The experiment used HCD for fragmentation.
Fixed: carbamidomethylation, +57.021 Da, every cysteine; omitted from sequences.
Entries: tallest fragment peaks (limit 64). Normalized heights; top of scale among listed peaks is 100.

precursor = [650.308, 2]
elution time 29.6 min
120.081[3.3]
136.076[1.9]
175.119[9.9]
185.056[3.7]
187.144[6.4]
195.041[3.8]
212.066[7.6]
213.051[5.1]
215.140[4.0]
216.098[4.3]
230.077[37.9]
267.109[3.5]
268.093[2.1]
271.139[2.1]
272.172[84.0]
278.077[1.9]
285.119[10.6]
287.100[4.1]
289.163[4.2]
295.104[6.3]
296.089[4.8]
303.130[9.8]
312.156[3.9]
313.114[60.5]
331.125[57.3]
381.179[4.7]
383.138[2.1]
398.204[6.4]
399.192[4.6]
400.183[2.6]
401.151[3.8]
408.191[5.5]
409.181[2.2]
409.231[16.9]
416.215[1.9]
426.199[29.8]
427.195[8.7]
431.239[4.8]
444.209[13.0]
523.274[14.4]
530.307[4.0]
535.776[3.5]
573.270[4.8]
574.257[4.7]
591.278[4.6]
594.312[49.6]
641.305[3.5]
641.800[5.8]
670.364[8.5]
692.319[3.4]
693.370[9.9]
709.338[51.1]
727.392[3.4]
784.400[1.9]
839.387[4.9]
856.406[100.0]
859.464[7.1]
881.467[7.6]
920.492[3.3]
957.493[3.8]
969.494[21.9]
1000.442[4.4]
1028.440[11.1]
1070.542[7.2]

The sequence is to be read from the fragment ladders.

Precursor (2+) at m/z 650.308: neutral mass 1298.601 Da.

The y series is read from the C-terminus and starts from water plus a proton (19.018):
y1 175.119: +156.101 = R
y2 272.172: +97.053 = P
y3 409.231: +137.059 = H
y4 523.274: +114.043 = N
y5 594.312: +71.038 = A
y6 709.338: +115.026 = D
y7 856.406: +147.068 = F
y8 969.494: +113.088 = L/I
y9 1070.542: +101.048 = T
Last y ion to MH+: 229.07 = perhaps D + N (order unknown)

The b ions, taken from the N-terminus, build up from a proton (1.007):
b2 230.077: +229.070 = perhaps D + N (order unknown)
b3 331.125: +101.048 = T
b4 444.209: +113.084 = L/I
b5 591.278: +147.069 = F
b? 1028.440: +437.162 = a gap (residues unknown)
Last b ion to MH+ minus water: 253.16 = perhaps P + R (order unknown)

Putting the steps together: [gap 229.070]TLFDANHPR. This is not a full sequence. L stands for leucine or isoleucine, which have the same mass.

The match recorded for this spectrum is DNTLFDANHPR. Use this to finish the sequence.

229.070: DN, 229.070 by calculation
Calculated mass 1298.600 Da; observed 1298.601 Da.

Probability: 99%
Peak annotations:
y7	856.406
y2	272.172
b3-H2O	313.114
b3	331.125
y6	709.338
y5	594.312
b2	230.077
b4-H2O	426.199
y8	969.494
y3	409.231
y4	523.274
b4	444.209
b9	1028.440
y1	175.119
a3	303.130
b2-H2O	212.066
y9	1070.542
internal-TL-CO	187.144
p-NH3²⁺	641.800
b2-NH3	213.051
y7-NH3	839.387
b5-H2O	573.270
b5-NH3	574.257
b5	591.278
a9	1000.442
internal-NT	216.098
internal-TL	215.140
y9²⁺	535.776
p-H2O²⁺	641.305
imm. F	120.081
a4	416.215